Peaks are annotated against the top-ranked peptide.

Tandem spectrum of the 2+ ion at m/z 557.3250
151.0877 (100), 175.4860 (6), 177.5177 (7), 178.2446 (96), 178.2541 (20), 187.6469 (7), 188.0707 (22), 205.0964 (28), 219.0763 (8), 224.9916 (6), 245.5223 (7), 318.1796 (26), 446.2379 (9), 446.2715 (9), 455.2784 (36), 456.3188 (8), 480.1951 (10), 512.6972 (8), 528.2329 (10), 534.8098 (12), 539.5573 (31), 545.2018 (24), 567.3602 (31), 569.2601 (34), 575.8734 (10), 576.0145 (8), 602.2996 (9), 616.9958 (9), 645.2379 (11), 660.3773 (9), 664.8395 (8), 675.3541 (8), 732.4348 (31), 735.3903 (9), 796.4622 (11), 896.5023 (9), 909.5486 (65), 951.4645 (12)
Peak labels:
ion	m/z
y(1)	205.0964
y(2)	318.1796
y(3)	446.2379
b(8)-H2O^2	446.2715
b(8)^2	455.2784
b(5)	567.3602
b(7)	796.4622
b(8)	909.5486
Candidates, best first:
#1 RSPLLTQLW | 99%
PTMs: none
Molecular formula: C52H84N14O13
Calculated monoisotopic mass: 1112.6342 Da
Explained intensity: 28%
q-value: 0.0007
Protein's organism: Homo sapiens
Precursor neutral mass: 1112.635 Da
Residues whose order the peaks leave open: R1-L5

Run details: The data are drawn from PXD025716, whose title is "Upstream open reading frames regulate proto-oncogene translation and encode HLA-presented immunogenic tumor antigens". Sample source (organism): Homo sapiens. The analysis was done without digesting the sample with a protease. Fragmentation by CID.